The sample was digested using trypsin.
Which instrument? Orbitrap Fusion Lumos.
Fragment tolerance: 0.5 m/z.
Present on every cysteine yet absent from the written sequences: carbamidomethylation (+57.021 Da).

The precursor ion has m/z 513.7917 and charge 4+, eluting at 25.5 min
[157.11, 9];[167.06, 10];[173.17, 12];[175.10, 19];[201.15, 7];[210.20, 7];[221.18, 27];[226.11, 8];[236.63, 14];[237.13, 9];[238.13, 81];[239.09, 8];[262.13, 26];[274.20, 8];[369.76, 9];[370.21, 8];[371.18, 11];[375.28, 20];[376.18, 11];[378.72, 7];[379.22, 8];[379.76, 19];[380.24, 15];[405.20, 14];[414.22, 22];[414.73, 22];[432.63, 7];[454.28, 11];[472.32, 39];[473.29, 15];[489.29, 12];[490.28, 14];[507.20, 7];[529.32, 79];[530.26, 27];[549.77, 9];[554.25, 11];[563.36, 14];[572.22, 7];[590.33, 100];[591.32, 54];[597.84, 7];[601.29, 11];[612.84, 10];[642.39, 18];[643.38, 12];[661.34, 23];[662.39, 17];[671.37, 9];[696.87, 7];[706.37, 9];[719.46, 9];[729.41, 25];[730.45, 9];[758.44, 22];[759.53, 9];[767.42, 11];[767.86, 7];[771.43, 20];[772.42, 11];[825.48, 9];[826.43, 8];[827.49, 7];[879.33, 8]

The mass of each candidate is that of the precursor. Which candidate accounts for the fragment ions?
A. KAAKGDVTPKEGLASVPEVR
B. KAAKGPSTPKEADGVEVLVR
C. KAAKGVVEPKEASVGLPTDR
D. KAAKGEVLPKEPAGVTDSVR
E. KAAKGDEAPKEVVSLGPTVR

It is E, KAAKGDEAPKEVVSLGPTVR. For the b and y ions, the match counts are 10 for A, 8 for B, 9 for C, 6 for D and 16 for E.

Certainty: very high, 99%
What each peak is:
529.32 → y(5)
472.32 → y(4)
530.26 → y(5) iso1
729.41 → y(7)
414.73 → y(8) 2+
771.43 → b(8)
375.28 → y(3)
175.10 → y(1)
642.39 → y(6)
473.29 → y(4) iso1
236.63 → y(4) 2+
563.36 → b(11) 2+
454.28 → y(4)-H2O
772.42 → b(8) iso1
612.84 → b(12) 2+
706.37 → b(14) 2+
157.11 → y(1)-H2O
730.45 → y(7) iso1
274.20 → y(2)
696.87 → b(14)-H2O 2+